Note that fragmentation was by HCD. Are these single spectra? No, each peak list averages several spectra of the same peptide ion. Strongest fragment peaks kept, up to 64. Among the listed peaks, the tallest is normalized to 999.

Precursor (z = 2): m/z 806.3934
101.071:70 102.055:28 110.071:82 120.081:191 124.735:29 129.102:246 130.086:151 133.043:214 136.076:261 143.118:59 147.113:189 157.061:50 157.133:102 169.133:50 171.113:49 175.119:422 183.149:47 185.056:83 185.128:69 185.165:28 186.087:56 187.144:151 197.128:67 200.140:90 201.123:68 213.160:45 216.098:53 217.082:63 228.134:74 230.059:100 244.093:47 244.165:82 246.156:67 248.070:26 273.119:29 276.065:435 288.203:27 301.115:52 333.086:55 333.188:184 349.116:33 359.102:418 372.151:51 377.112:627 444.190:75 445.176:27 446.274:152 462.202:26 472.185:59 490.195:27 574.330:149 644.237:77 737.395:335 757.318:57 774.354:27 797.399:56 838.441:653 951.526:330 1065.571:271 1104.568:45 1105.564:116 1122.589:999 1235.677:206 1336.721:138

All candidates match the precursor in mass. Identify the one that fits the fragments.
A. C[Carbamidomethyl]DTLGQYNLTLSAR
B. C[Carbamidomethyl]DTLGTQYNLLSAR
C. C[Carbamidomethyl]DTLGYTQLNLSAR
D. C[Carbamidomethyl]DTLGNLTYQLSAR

D fits best.

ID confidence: 0.99
Annotated peaks: imm. Q (101.071); a1 (133.043); imm. Y (136.076); int(LG-CO) (143.118); int(LG) (171.113); y1 (175.119); int(NL-CO) (200.140); int(LS) (201.123); int(DT) (217.082); int(NL) (228.134); y2 (246.156); a2 (248.070); b2 (276.065); y3 (333.188); a3 (349.116); b3-H2O (359.102); b3 (377.112); y4 (446.274); a4 (462.202); b4-H2O (472.185); b4 (490.195); y5 (574.330); b6-NH3 (644.237); y6 (737.395); b7-NH3 (757.318); y7 (838.441); y8 (951.526); y9 (1065.571); y10-NH3 (1105.564); y10 (1122.589); y11 (1235.677); y12 (1336.721)